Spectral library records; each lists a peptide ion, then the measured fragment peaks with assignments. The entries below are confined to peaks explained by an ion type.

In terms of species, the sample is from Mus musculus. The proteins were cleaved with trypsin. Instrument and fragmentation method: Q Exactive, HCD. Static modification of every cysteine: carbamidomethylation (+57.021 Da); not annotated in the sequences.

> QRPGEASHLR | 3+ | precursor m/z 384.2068
84.0450 15 imm. E-H2O
86.0971 100 imm. L/I
101.0714 7 a(1)
102.0554 12 imm. E
110.0717 54 imm. H
112.0874 9 imm. R-NH3
158.0925 5 y(1)-NH3
175.1192 29 y(1)
213.1346 10 y(3)++
223.1557 11 HL-CO internal
251.1514 6 HL internal
256.6508 7 y(4)++
268.1417 6 b(2)-NH3
288.2028 10 y(2)
378.2052 7 precursor-H2O+++
378.5350 9 precursor-NH3+++
425.2662 7 y(3)
512.2939 9 y(4)
551.2595 4 b(5)-NH3
565.3195 5 y(5)-H2O
568.2874 11 b(5)
Certainty: very strong, 98%

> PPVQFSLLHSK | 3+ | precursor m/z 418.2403
101.0713 13 imm. Q
110.0716 74 imm. H
120.0810 100 imm. F
129.1023 26 y(1)-H2O
130.0871 10 y(1)-NH3
147.1126 15 y(1)
169.1334 25 PV-CO internal
186.1062 6 y(3)++
197.1286 11 PV internal
225.0988 11 HS internal
234.1452 16 y(2)
242.6485 6 y(4)++
251.1502 19 LH internal
294.1810 13 b(3)
325.1870 8 PVQ internal
353.1920 9 y(3)-H2O
371.2025 28 y(3)
412.2283 7 precursor-H2O+++
422.2400 44 b(4)
484.2891 21 y(4)
541.3133 6 a(5)
569.3121 14 b(5)
597.3752 14 y(5)
656.3402 14 b(6)
769.4222 6 b(7)
831.4682 5 y(7)
Certainty: very strong, 99%

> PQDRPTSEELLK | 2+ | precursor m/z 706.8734
101.0713 13 imm. Q
102.0555 7 imm. E
129.1023 56 y(1)-H2O
130.0863 41 y(1)-NH3
147.1127 83 y(1)
226.1180 14 b(2)
242.1873 9 y(2)-H2O
260.1965 50 y(2)
341.1467 9 b(3)
373.2809 15 y(3)
456.2152 10 b(8)++
497.2447 11 b(4)
502.3254 8 y(4)
512.2278 5 b(9)-NH3++
520.7358 100 b(9)++
536.8047 6 y(9)++
568.2734 6 b(10)-H2O++
577.2784 57 b(10)++
633.8214 8 b(11)++
697.8680 8 precursor-H2O++
698.3624 17 precursor-NH3++
911.4211 16 b(8)
916.4963 7 y(8)
1040.4651 68 b(9)
1125.5516 14 a(10)
1153.5491 61 b(10)
1238.6313 23 a(11)
1266.6340 36 b(11)
Certainty: very strong, 99%